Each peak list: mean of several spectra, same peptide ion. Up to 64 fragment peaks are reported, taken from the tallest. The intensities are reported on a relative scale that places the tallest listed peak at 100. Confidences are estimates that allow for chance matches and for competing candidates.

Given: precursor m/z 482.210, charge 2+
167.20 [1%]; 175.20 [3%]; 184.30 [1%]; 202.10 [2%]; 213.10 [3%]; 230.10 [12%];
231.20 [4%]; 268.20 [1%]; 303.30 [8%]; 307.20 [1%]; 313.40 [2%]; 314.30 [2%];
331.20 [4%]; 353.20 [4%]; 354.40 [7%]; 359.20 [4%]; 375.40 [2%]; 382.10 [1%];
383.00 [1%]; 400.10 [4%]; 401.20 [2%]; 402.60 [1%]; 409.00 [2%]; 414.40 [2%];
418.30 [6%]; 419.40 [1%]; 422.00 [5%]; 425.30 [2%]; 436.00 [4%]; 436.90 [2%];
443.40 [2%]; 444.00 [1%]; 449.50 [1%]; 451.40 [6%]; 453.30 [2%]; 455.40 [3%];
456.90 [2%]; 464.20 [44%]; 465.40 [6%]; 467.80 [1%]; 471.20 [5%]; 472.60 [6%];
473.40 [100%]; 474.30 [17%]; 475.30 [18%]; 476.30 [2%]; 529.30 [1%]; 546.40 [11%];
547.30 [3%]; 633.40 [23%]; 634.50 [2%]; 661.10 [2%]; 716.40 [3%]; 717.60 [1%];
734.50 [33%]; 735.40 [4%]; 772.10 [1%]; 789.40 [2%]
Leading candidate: NDTSAGDGAR, 99%
Modifications: none
Intensity explained: 58%
Bond coverage: 5 of 9
Protein: Phosphoribosylaminoimidazole-succinocarboxamide synthase (purC, P0A7D7)
Location: 30-39
Species: Escherichia coli
Order not fixed by the main ion series: N1-D2, G6-A9
Assigned peaks: precursor-H2O++ (473.40); y8 (734.50); y7 (633.40); y5 (475.30); b2 (230.10); y6 (546.40); b5-H2O (471.20); y8 M+1 (735.40); b3 (331.20); y6 M+1 (547.30); b2-NH3 (213.10); y1 (175.20); y8-H2O (716.40); y7 M+1 (634.50); b9 (789.40); a2 (202.10); y5 M+1 (476.30); y8-H2O M+1 (717.60)

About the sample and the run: The sample originates from Escherichia coli. Dissociation method: CID. The fragment scans are low resolution (about ±0.5 m/z).